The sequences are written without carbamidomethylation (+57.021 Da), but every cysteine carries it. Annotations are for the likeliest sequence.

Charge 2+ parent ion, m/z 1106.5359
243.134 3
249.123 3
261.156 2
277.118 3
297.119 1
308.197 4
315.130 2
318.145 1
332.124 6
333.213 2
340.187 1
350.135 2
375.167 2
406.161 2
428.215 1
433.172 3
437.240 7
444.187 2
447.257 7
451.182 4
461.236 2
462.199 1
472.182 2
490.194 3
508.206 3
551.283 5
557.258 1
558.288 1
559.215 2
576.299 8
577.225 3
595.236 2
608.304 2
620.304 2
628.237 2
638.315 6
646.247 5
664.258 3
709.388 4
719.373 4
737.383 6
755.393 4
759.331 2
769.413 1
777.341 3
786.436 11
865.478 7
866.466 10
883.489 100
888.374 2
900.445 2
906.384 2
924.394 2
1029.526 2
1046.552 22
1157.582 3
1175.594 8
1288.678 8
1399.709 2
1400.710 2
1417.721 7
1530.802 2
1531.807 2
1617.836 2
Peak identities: 333.21 [y3 +SVK], 447.26 [y4 +N], 576.30 [y5 +E], 786.44 [y7 +PI], 883.49 [y8 +P], 1046.55 [y9 +Y], 1175.59 [y10 +E], 1288.68 [y11 +L], 1417.72 [y12 +E], 1530.80 [y13 +I], 1617.84 [y14 +S], 350.14 [b3 +DSF], 451.18 [b4 +T], 508.21 [b5 +G], 595.24 [b6 +S], 924.39 [b9 +SIE], 558.29 [y5-H2O], 769.41 [y7-NH3], 865.48 [y8-H2O], 866.47 [y8-NH3], 1029.53 [y9-NH3], 1157.58 [y10-H2O], 1399.71 [y12-H2O], 332.12 [b3-H2O], 433.17 [b4-H2O], 490.19 [b5-H2O], 577.23 [b6-H2O], 664.26 [b7-H2O], 777.34 [b8-H2O], 906.38 [b9-H2O], 243.13 [int. IE], 249.12 [int. FT], 308.20 [int. PPI], 340.19 [int. PIE], 437.24 [int. PPIE], 551.28 [int. PPIEN], 638.32 [int. PPIENS], 1400.71 [y12-H2O M+1], 1531.81 [y13 M+1]
Sequence: DSFTGSSIELEYPPIENSVK
Match confidence: 0.99
Mass error: -0.5 ppm; Explained intensity: 82%; Bond coverage: 14 of 19; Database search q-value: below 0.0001; Protein match: Putative tail fiber protein gp53-like C-terminal domain-containing protein (Fjoh_2057, A5FI81); Residues: 81-100; Protein's organism: Flavobacterium johnsoniae; Observed mass: 2211.057 Da; Stretches of unproven order: D1-F3, P14-I15, S18-K20

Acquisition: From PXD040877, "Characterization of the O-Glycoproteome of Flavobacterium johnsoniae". The sample was obtained from Flavobacterium johnsoniae UW101. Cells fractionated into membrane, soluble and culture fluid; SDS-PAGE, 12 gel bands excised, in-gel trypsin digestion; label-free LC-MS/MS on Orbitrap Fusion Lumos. Recorded for this sample: strain: UW101; extract: SDS-PAGE gel bands, trypsin digest. Enzyme used for proteolysis: trypsin. These spectra were measured on Orbitrap Fusion Lumos.